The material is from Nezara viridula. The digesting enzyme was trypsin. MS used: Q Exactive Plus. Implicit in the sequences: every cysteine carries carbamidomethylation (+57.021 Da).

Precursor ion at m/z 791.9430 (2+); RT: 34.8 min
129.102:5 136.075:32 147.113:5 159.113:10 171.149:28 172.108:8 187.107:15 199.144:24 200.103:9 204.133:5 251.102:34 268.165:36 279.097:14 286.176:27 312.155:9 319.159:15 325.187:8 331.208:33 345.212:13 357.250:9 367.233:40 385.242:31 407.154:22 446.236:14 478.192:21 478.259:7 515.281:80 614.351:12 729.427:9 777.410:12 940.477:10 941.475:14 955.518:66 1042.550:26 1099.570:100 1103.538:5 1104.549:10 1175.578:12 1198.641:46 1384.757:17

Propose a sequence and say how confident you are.
VVSVVGSPEVALN(deam)GVR (high, 99%)

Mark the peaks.
* 331.208 = y3 +GVR
* 446.236 = y4 +N(deam)
* 729.427 = y7 +VAL
* 955.518 = y9 +PE
* 478.259 = y9 2+
* 1042.550 = y10 +S
* 1099.570 = y11 +G
* 1198.641 = y12 +V
* 199.144 = b2 +VV
* 286.176 = b3 +S
* 385.242 = b4 +V
* 268.165 = b3-H2O
* 367.233 = b4-H2O
* 171.149 = a2
* 357.250 = a4
* 159.113 = int. VS-CO
* 187.107 = int. VS

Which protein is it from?
K Homology domain-containing protein (NEZAVI_LOCUS4599, A0A9P0EFK3), residues 155 to 170.